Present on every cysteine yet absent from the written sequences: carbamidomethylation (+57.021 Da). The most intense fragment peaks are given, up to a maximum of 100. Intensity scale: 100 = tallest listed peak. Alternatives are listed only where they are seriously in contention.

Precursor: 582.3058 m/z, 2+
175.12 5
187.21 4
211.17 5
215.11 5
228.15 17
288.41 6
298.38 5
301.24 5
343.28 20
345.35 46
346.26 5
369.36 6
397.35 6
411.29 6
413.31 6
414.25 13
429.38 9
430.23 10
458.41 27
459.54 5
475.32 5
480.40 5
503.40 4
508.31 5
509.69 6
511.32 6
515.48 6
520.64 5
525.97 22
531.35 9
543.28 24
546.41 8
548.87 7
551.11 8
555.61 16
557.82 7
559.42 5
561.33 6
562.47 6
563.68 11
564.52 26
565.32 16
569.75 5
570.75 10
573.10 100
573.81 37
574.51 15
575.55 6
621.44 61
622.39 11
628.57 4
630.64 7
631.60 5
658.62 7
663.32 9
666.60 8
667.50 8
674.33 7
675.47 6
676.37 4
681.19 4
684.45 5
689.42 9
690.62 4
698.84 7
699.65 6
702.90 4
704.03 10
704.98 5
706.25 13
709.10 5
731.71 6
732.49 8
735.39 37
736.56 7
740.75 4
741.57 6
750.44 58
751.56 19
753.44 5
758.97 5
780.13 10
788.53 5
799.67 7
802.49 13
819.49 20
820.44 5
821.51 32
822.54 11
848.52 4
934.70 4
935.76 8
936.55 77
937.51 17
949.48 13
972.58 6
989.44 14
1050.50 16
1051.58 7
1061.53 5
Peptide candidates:
1. INDAEYLGIR (99%)
PTMs: none
Theoretical neutral mass: 1162.5982 Da
Explained intensity: 55%
Order not fixed by the main ion series: G8-I9
Fragment annotation:
ion	m/z
y1	175.12
b2-NH3	211.17
b2	228.15
b3	343.28
y3	345.35
b4	414.25
y4	458.41
y4 M+1	459.54
y9++	525.97
b5	543.28
precursor-H2O++	573.10
y5	621.44
y5 M+1	622.39
b6-NH3	689.42
b6	706.25
y6-H2O	732.49
y6	750.44
y6 M+1	751.56
b7-NH3	802.49
b7	819.49
b7 M+1	820.44
y7	821.51
y7 M+1	822.54
y8	936.55
y8 M+1	937.51
b9-NH3	972.58
b9	989.44
y9	1050.50
y9 M+1	1051.58

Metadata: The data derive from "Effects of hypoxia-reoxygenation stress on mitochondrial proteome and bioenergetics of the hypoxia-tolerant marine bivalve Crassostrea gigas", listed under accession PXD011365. The sample was prepared from Magallana gigas. Sample conditions: material: gill mitochondria; extract: phosphoprotein-enriched mitochondrial proteins. Proteolysis: trypsin. Fragment m/z values are accurate only to about 0.5.